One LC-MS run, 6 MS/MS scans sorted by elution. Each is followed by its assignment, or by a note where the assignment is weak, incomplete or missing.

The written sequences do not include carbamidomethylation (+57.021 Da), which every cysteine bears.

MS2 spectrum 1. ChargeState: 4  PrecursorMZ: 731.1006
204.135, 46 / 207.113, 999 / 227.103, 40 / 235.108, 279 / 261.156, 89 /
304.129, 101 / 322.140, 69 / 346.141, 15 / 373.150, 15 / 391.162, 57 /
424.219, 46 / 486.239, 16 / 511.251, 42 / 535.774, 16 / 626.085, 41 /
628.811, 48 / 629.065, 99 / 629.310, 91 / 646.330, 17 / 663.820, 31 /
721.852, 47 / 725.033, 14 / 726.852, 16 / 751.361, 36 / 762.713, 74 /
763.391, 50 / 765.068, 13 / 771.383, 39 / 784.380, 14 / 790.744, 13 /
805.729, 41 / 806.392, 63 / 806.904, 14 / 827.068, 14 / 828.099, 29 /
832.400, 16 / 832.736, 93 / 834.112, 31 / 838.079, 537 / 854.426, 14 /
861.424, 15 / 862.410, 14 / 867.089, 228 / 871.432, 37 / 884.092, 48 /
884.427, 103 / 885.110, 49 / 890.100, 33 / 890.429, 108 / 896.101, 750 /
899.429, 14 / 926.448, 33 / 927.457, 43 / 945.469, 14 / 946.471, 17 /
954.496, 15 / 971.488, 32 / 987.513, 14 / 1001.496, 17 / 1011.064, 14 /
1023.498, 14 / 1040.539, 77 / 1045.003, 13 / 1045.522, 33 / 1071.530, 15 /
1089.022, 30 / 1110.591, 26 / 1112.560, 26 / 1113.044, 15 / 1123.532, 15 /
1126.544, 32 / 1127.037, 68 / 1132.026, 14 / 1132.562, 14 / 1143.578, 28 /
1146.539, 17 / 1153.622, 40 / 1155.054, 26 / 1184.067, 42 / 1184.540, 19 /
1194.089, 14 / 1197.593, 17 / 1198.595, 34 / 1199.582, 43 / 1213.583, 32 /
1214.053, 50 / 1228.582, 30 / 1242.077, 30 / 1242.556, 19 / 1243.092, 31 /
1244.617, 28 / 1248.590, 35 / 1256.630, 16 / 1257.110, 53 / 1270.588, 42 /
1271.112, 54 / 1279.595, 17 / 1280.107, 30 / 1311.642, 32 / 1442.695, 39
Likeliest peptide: SFSSPENFQRQAVMNSALRQMSYGGK as its M+1 isotope
ID confidence: possible
Close rivals: SFSSPENFQRQ(deam)AVMNSALRQMSYGGK [unlikely]; SFSSPEN(deam)FQRQAVMNSALRQMSYGGK [unlikely]; SFSSPENFQ(deam)RQAVMNSALRQMSYGGK [unlikely]
Peaks accounted for (best match): 207.113 (a2) | 896.101 (y24^3+) | 838.079 (y22^3+) | 235.108 (b2) | 867.089 (y23^3+) | 304.129 (b3-H2O) | 261.156 (y3) | 762.713 (y20^3+) | 322.140 (b3) | 391.162 (b4-H2O) | 721.852 (y13^2+) | 204.135 (y2) | 424.219 (y4) | 1199.582 (y21-NH3^2+) | 927.457 (y8 13C) | 511.251 (y5) | 805.729 (y21^3+) | 227.103 (int PE) | 771.383 (y14^2+) | 1442.695 (y13) | 1198.595 (y11 13C) | 926.448 (y8) | 1311.642 (y12) | 1143.578 (y20^2+) | 1197.593 (y11) | 1256.630 (y22^2+) | 806.904 (y15^2+)

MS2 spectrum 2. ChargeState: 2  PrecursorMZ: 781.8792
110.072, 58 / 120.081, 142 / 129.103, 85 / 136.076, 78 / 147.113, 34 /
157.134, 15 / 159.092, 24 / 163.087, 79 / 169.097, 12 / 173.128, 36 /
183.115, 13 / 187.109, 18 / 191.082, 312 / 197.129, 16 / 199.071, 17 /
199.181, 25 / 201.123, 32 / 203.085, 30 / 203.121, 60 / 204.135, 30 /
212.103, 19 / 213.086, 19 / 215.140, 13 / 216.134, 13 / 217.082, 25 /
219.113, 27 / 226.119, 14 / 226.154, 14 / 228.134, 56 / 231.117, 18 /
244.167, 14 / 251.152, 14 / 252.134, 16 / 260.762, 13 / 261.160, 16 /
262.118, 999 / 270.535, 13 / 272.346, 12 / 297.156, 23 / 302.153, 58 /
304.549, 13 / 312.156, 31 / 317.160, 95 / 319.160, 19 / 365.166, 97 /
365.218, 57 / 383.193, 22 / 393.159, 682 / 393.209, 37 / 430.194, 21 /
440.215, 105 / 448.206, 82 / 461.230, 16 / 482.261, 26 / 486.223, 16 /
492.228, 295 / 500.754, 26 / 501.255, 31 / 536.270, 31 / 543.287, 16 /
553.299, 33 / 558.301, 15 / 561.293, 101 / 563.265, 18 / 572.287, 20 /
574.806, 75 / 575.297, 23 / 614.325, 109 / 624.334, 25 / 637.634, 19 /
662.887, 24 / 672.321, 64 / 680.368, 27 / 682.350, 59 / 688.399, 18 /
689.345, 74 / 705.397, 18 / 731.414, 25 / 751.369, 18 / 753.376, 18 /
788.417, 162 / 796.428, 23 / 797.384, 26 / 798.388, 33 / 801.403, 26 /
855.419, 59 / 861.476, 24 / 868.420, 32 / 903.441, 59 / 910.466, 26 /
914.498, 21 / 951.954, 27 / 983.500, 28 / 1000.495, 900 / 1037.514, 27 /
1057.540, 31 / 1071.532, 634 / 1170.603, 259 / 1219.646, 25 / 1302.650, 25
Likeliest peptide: (carb)-FAMVAPDVQIEDGK
ID confidence: confident
Molecular formula: C68H107N17O23S
Theoretical neutral mass: 1561.7446 Da
Mass error: -0.5 ppm
Peaks accounted for: 262.118 (b2) | 1000.495 (y9) | 393.159 (b3) | 1071.532 (y10) | 191.082 (b1) | 492.228 (b4) | 1170.603 (y11) | 788.417 (y7) | 120.081 (imm. F) | 440.215 (int PDVQ) | 561.293 (y5) | 365.166 (a3) | 129.103 (y1-H2O) | 448.206 (y4) | 163.087 (a1) | 689.345 (y6) | 672.321 (y6-NH3) | 203.121 (int MV-CO) | 903.441 (y8) | 302.153 (int AMV) | 228.134 (int VQ) | 147.113 (y1) | 553.299 (int PDVQI) | 312.156 (int PDV) | 501.255 (y9^2+ 13C) | 536.270 (y10^2+) | 204.135 (y2) | 203.085 (int AM) | 500.754 (y9^2+) | 383.193 (int VAPD) | 430.194 (y4-H2O) | 319.160 (y3) | 213.086 (int PD) | 187.109 (y2-NH3) | 563.265 (b5) | 231.117 (int MV) | 486.223 (int QIED) | 169.097 (int AP)

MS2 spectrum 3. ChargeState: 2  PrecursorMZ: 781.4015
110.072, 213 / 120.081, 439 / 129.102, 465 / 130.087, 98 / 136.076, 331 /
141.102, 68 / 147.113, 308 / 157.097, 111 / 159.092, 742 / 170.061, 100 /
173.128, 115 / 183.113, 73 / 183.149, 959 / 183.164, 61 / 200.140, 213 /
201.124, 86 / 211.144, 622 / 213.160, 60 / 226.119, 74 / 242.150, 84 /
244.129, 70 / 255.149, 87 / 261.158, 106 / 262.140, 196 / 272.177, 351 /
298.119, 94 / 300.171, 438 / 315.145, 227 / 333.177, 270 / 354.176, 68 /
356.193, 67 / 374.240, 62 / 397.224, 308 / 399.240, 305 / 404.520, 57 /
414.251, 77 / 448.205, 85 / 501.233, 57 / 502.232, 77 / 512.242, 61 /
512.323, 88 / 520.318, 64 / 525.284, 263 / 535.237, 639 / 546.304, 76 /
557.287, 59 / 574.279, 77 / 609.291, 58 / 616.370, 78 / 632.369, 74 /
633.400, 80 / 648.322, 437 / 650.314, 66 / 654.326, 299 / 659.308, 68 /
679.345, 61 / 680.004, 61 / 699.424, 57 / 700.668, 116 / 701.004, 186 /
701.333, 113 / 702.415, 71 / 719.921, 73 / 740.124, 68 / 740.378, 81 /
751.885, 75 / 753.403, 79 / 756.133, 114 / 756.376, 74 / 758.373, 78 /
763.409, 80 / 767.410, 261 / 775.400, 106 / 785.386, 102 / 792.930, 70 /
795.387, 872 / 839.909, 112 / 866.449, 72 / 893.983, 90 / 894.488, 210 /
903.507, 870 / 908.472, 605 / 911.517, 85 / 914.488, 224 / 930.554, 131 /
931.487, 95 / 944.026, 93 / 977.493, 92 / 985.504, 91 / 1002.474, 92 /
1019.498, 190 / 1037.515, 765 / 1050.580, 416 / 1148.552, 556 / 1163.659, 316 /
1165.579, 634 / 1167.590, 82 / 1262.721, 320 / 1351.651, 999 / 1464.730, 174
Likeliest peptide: PLWQEIFISDADK
ID confidence: confident
Molecular formula: C73H108N16O22
Theoretical neutral mass: 1560.7824 Da
Mass error: +3.9 ppm
Peaks accounted for: 1351.651 (y11) | 183.149 (a2) | 795.387 (y7) | 1037.515 (y9) | 159.092 (imm. W) | 535.237 (y5) | 1165.579 (y10) | 211.144 (b2) | 908.472 (y8) | 1148.552 (y10-NH3) | 129.102 (y1-H2O) | 120.081 (imm. F) | 300.171 (int LW) | 648.322 (y6) | 272.177 (int LW-CO) | 397.224 (b3) | 147.113 (y1) | 654.326 (b5) | 333.177 (y3) | 525.284 (b4) | 767.410 (b6) | 315.145 (int WQ) | 914.488 (b7) | 262.140 (y2) | 1019.498 (y9-H2O) | 1464.730 (y12) | 173.128 (int IS-CO) | 261.158 (int IF) | 130.087 (y1-NH3) | 201.124 (int IS) | 448.205 (y4) | 574.279 (y10-H2O^2+) | 183.113 (int IS-H2O) | 244.129 (y2-H2O)

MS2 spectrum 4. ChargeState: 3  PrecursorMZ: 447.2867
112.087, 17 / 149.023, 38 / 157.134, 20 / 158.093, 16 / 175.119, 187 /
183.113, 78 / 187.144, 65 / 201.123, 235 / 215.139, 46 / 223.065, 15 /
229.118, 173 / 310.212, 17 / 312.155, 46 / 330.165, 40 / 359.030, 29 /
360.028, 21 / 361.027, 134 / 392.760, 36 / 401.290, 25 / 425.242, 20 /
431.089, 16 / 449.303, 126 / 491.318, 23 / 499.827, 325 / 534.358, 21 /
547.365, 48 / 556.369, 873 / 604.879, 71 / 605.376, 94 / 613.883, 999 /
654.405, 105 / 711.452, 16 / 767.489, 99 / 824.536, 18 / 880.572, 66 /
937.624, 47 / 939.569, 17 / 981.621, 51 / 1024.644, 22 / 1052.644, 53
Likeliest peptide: IDLTLLNRLLR
ID confidence: confident
Molecular formula: C60H110N18O16
Theoretical neutral mass: 1338.8347 Da
Mass error: +2.6 ppm
Peaks accounted for: 613.883 (y10^2+) | 556.369 (y9^2+) | 499.827 (y8^2+) | 201.123 (a2) | 175.119 (y1) | 229.118 (b2) | 449.303 (y7^2+) | 654.405 (y5-NH3) | 767.489 (y6-NH3) | 605.376 (y10-NH3^2+) | 604.879 (y10-H2O^2+) | 880.572 (y7-NH3) | 187.144 (int LT-CO) | 1052.644 (b9) | 981.621 (y8-NH3) | 547.365 (y9-H2O^2+) | 215.139 (int LT) | 312.155 (int DLT-H2O) | 330.165 (int DLT) | 392.760 (y6^2+) | 401.290 (y3) | 491.318 (y8-NH3^2+) | 425.242 (b4-H2O) | 939.569 (b8) | 112.087 (imm. R-NH3) | 158.093 (y1-NH3)

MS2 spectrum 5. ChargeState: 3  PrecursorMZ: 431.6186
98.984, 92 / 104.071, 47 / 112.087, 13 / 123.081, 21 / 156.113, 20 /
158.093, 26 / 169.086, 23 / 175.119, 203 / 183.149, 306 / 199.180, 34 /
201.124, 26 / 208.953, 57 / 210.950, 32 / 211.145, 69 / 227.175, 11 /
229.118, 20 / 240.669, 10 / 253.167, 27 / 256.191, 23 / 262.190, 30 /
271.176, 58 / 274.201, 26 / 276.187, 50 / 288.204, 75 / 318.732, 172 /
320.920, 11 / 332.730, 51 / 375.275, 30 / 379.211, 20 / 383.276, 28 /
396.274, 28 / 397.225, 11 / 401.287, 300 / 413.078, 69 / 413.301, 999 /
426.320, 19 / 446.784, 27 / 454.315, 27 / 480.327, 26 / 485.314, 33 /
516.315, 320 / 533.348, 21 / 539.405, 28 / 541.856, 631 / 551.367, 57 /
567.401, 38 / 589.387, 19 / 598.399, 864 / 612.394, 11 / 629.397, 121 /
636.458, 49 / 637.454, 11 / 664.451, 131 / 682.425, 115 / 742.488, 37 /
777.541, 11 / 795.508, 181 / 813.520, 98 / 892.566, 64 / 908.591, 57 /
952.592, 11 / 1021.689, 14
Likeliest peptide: PLLRALLDIIR
ID confidence: confident
Molecular formula: C60H109N17O14
Theoretical neutral mass: 1291.8340 Da
Mass error: -0.0 ppm
Peaks accounted for: 598.399 (y10^2+) | 541.856 (y9^2+) | 516.315 (y4) | 183.149 (a2) | 401.287 (y3) | 175.119 (y1) | 795.508 (y7-H2O) | 664.451 (b6) | 629.397 (y5) | 813.520 (y7) | 288.204 (y2) | 211.145 (b2) | 892.566 (b8) | 271.176 (y2-NH3) | 551.367 (b5) | 332.730 (b6^2+) | 276.187 (b5^2+) | 636.458 (a6) | 742.488 (y6) | 199.180 (int LL-CO) | 485.314 (y8^2+) | 383.276 (y3-H2O) | 446.784 (b8^2+) | 454.315 (int LLRA) | 201.124 (int LD-CO) | 480.327 (b4) | 158.093 (y1-NH3) | 229.118 (int LD) | 112.087 (imm. R-NH3) | 952.592 (y8-NH3) | 777.541 (b7) | 227.175 (int LL) | 240.669 (b4^2+)

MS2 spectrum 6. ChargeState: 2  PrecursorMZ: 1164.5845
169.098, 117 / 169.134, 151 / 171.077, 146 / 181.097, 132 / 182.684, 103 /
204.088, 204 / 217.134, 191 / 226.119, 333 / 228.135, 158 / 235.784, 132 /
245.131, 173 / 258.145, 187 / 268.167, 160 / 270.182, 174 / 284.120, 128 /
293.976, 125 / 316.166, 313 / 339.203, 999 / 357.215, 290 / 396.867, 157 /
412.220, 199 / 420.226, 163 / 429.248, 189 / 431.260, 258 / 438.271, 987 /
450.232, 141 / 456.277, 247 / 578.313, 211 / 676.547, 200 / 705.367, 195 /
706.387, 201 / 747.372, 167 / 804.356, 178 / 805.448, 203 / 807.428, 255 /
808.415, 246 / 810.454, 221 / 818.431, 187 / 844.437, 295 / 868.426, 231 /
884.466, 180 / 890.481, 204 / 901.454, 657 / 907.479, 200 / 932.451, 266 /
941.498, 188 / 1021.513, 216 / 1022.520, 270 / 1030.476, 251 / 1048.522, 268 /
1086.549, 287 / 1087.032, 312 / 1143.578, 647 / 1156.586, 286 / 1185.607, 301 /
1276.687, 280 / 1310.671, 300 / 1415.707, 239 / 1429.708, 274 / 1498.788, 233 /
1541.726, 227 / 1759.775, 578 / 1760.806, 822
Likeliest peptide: (carb)-ILSVLGECLDHFGPGCVGVQK
ID confidence: confident
Molecular formula: C101H162N28O31S2
Theoretical neutral mass: 2327.1402 Da
Mass error: +6.1 ppm
Peaks accounted for: 339.203 (b3-H2O) | 438.271 (b4-H2O) | 901.454 (y9) | 1143.578 (b10) | 1759.775 (y16) | 1185.607 (y11) | 844.437 (y8) | 357.215 (b3) | 1086.549 (y20^2+) | 1048.522 (y10) | 431.260 (y4) | 456.277 (b4) | 258.145 (y2-NH3) | 270.182 (b2) | 747.372 (y7)

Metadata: Species of origin: Homo sapiens. Sample conditions: strain: U2OS; treatment: untreated; time: 0 h; extract: His10-SUMO-2 conjugate purification (denaturing). Cleavage enzyme: trypsin. Fragmentation | HCD.